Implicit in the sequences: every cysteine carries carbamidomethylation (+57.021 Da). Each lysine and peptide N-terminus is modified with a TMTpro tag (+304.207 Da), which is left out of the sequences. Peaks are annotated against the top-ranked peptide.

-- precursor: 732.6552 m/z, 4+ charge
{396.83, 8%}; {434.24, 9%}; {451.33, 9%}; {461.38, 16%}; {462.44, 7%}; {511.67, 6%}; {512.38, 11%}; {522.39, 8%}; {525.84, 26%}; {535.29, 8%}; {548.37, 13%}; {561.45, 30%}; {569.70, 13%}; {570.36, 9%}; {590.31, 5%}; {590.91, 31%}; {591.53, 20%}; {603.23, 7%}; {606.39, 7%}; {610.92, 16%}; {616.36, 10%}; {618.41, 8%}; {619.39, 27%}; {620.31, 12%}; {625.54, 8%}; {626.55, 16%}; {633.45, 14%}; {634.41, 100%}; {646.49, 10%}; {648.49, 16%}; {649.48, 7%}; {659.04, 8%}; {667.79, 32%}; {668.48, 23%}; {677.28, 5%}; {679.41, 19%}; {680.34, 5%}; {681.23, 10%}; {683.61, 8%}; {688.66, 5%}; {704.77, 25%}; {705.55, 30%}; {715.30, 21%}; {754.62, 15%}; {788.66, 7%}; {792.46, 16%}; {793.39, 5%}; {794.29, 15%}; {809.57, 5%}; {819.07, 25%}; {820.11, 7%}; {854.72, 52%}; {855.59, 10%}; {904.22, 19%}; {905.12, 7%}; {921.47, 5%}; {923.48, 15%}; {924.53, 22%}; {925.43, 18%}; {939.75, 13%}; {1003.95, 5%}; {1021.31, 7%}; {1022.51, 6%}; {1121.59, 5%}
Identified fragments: y(1)-NH3 (434.24), y(1) (451.33), y(6)^2 (522.39), y(2) (548.37), b(3)-H2O (590.31), y(7)^2 (590.91), y(13)^3 (603.23), b(10)^2 (646.49), y(8)^2 (648.49), y(3) (677.28), b(4) (679.41), b(4) 13C (680.34), b(16)^3 (681.23), y(10)^2 (754.62), b(5) (792.46), b(5) 13C (793.39), b(19)^3 (794.29), y(11)^2 (819.07), y(12)^2 (854.72), y(13)^2 (904.22), b(6) (921.47), y(14)^2 (939.75), y(15)^2 (1003.95), b(16)^2 (1021.31), b(8) (1121.59)
Top candidate: SDTALEEAVAEVLDHRPIEPK
Chance of being right: 99%
PTMs: only the fixed ones
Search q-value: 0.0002
Species: Homo sapiens
Precursor neutral mass: 2926.592 Da
Order not fixed by the main ion series: S1-A4, V12-L13, P17-I18

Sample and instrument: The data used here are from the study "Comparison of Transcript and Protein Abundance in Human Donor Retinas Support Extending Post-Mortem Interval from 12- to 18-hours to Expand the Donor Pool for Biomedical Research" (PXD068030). Sample from Homo sapiens. Proteolysis was carried out with trypsin. Instrument: Orbitrap Eclipse (fragmentation by CID). The fragment scans are low resolution (about ±0.5 m/z).